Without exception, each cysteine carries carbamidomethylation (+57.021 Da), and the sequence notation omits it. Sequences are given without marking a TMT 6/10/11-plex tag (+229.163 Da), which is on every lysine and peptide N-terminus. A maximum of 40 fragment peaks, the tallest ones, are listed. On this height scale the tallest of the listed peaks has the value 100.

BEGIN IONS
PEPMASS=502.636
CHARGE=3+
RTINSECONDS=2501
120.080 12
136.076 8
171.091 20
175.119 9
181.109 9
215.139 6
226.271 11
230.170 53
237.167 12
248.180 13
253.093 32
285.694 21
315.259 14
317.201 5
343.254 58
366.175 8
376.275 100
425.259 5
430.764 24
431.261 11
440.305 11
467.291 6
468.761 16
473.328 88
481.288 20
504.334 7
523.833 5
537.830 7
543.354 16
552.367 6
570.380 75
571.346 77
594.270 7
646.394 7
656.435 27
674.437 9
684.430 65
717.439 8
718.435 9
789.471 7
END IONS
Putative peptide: LPMLHDPPK
P(correct): 99%
Mods: only the fixed ones
Elemental formula: C64[13C]8H118N14[15N]2O16S
Share of listed intensity explained: 76%
Cleavages seen: 7 of 8
Source protein: Zinc finger protein 512B (ZNF512B, Q96KM6)
Location: 31-39
Organism: Homo sapiens
Observed mass: 1504.886 Da
Order not fixed by the main ion series: H5-D6
Assignments: 376.275 -> y1+, 473.328 -> y2+, 237.167 -> y2++, 570.380 -> y3+, 285.694 -> y3++, 343.254 -> b1+, 440.305 -> b2+, 571.346 -> b3+, 684.430 -> b4+, 468.761 -> b6++, 552.367 -> y3-H2O+, 315.259 -> a1+, 543.354 -> a3+, 656.435 -> a4+, 253.093 -> int(HD), 366.175 -> int(LHD), 594.270 -> int(PMLHD), 230.170 -> whole tag

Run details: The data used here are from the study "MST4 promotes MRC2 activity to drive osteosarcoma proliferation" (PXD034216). The sample analysed here came from Homo sapiens. Sample conditions: strain: SaOS-2; material: osteosarcoma cells; tmt mix: MST4 overexpression and empty vector control, three replicates each. The proteins had been digested by trypsin. Instrument and fragmentation method: Orbitrap Fusion, HCD.